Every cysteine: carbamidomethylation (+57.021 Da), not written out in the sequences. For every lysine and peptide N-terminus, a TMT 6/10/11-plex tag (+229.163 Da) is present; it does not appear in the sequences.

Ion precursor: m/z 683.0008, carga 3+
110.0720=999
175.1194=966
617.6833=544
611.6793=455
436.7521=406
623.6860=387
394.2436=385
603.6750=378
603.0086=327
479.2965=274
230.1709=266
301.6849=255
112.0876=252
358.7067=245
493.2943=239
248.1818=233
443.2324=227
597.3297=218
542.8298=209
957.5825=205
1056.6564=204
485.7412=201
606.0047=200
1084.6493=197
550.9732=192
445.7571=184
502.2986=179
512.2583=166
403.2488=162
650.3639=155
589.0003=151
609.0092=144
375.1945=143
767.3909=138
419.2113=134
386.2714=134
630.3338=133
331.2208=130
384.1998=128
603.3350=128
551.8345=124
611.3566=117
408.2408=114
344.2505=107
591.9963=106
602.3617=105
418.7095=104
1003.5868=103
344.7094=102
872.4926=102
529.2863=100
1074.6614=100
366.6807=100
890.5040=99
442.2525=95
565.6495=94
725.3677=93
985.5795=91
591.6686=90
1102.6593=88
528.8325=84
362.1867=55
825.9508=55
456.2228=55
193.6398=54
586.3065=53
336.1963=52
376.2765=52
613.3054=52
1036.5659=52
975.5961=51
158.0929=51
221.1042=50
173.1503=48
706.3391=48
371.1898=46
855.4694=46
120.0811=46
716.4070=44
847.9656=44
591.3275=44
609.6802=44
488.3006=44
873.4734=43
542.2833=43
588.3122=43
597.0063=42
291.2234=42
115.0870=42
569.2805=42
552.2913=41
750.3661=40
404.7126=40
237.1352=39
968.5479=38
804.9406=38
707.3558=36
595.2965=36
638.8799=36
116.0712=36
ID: RFS(+79.97)NVGLVHTS(+79.97)ERR
Match confidence: 95%
Alternative assignments: RFS(+79.97)NVGLVHT(+79.97)SERR, 5%
Elemental formula: C78[13C]4H138N27[15N]O29P2
Matched intensity: 42%
Bond coverage: 5 of 13
Observed mass: 2045.981 Da
Residues the ladder does not order: F2-G6, V8-E12
Peak assignments, assuming the first:
110.0720 → H immonium
112.0876 → R-NH3 immonium
120.0811 → F immonium
158.0929 → y1-NH3
175.1194 → y1
193.6398 → b1++
230.1709 → intact tag
301.6849 → b3-H3PO4++
331.2208 → y2
358.7067 → b4-H3PO4++
384.1998 → y6-H3PO4++
386.2714 → b1
408.2408 → b5-H3PO4++
436.7521 → b6-H3PO4++
442.2525 → y3-H2O
443.2324 → y3-NH3
485.7412 → b6++
493.2943 → b7-H3PO4++
529.2863 → y4-H3PO4
542.2833 → b7++
542.8298 → b8-H3PO4++
602.3617 → b3-H3PO4
611.3566 → b9-H3PO4++
630.3338 → y5-H3PO4
716.4070 → b4-H3PO4
767.3909 → y6-H3PO4
872.4926 → b6-H3PO4
985.5795 → b7-H3PO4
1036.5659 → y9-H3PO4
1084.6493 → b8-H3PO4

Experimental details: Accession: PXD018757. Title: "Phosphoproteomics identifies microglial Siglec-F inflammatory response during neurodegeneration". This sample is of Mus musculus origin. The digest was prepared with trypsin. Fragmentation technique: HCD.